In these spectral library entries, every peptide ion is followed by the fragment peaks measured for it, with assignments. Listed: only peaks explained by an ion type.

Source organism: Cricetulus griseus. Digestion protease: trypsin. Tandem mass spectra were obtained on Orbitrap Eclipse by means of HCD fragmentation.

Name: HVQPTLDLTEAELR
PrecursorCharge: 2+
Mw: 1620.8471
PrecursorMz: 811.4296
 ProductMz  Rel. Int.      label
--------------------------------
  175.1186         48         y1
  187.1433         38 int. TL-28
  203.1016         31 int. TE-28
  209.1391        617         a2
  215.1384         24    int. TL
  228.1336         21    int. VQ
  231.0964         38    int. TE
  237.1339        767         b2
  288.2018        122         y2
  347.1816        826      b3-18
  365.1929        298         b3
  427.2154         21  int. PTLD
  488.2815         63         y4
  629.3382         69    y11(2+)
  684.3610        163 y12-18(2+)
  718.3703         57         y6
  791.4008         23         b7
  831.4536        147         y7
  946.4835        116         y8
 1059.5605         44         y9
 1160.6116         43        y10
 1161.6082         44 y10 isotope
 1239.6501         26     y11-18
 1257.6637        999        y11
 1367.7139         81     y12-18
 1368.6989        271     y12-17
 1385.7252        532        y12
 1484.7928         95        y13
Certainty: very strong

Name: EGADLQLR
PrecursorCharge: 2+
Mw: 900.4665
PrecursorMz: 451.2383
 ProductMz  Rel. Int.      label
--------------------------------
  101.0708        297     imm. Q
  102.0548        393         a1
  158.0919        122      y1-17
  159.0766         88         a2
  169.0606        210      b2-18
  175.1193        999         y1
  187.0711        159         b2
  240.0980        111      b3-18
  288.2030        467         y2
  355.1229        376      b4-18
  399.2344        127      y3-17
  416.2611        568         y3
  529.3433        506         y4
  644.3732        443         y5
  715.4060        116         y6
  772.4238        156         y7
Certainty: very strong

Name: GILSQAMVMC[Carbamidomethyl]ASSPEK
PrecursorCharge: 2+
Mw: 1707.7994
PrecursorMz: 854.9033
 ProductMz  Rel. Int.      label
--------------------------------
  171.1131        363         b2
  173.1279        145 int. LS-28
  201.1230        164    int. LS
  216.0979        190    int. SQ
  227.1027        108    int. PE
  284.1955        250         b3
  287.1345        134   int. SQA
  329.1803        128   int. LSQ
  371.2270        145         b4
  373.2090        327         y3
  460.2407        225         y4
  547.2757        217         y5
  570.3250        107         b6
  618.3109        201         y6
  778.3397        308         y7
  845.9109        576 precursor-18(2+)
  909.3787        853         y8
 1008.4509        686         y9
 1139.4830        869        y10
 1210.5293        999        y11
 1338.6003        287        y12
Certainty: very strong